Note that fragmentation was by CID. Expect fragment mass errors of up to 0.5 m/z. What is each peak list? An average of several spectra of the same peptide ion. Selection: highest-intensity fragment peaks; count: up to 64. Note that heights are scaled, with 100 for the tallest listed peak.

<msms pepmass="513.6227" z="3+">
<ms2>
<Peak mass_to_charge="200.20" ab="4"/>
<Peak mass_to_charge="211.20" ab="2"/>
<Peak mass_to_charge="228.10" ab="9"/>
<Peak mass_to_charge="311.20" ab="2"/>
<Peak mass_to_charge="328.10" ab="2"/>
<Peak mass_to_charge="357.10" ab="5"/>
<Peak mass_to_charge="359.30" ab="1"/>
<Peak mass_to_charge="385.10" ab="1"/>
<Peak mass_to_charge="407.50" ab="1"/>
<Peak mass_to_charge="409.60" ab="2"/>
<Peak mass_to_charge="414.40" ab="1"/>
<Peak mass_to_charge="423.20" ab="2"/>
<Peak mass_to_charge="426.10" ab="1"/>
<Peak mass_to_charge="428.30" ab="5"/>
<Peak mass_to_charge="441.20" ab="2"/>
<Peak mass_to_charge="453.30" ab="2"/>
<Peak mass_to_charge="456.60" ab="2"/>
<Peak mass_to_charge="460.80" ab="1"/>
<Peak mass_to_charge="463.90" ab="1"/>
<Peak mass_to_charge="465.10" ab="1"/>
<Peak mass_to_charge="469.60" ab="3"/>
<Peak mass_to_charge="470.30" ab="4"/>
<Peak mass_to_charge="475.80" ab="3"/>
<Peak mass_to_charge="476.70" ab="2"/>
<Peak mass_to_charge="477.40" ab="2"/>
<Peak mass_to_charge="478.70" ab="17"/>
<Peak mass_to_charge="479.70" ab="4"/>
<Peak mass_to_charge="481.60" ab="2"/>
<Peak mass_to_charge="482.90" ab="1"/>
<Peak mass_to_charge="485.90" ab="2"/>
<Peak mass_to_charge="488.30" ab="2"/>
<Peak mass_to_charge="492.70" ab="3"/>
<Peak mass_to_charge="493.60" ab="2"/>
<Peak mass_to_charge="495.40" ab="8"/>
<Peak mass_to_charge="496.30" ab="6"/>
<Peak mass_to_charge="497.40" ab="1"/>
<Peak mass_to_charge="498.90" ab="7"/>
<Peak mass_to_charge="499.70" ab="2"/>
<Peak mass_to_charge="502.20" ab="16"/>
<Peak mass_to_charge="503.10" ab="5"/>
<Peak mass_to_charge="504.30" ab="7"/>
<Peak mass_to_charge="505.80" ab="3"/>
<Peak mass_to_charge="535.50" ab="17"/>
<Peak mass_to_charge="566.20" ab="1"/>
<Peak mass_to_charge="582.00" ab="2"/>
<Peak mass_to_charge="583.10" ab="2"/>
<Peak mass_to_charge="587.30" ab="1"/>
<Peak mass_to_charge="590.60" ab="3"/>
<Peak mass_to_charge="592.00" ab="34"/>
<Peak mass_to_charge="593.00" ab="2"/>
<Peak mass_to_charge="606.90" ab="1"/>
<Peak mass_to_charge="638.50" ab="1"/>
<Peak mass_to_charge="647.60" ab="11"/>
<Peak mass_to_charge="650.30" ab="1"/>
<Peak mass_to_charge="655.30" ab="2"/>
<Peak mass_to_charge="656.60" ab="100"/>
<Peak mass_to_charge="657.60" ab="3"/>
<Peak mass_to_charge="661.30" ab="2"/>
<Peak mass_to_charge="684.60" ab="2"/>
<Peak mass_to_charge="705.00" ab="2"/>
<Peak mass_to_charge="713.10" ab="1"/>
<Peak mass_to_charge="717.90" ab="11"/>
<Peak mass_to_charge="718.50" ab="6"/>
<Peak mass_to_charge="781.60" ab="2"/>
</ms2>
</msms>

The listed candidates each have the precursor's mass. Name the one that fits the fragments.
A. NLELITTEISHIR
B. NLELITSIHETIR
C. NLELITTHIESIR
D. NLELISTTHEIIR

NLELITSIHETIR, labeled B. b and y ions matched: 11 for A, 14 for B, 12 for C and 10 for D.

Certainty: firm
Marked peaks:
656.60: y11++
592.00: y10++
535.50: y9++
478.70: y8++
502.20: b9-H2O++
647.60: y11-H2O++
228.10: b2
428.30: y7++
357.10: b3
200.20: a2
470.30: b4
453.30: b4-NH3
655.30: y5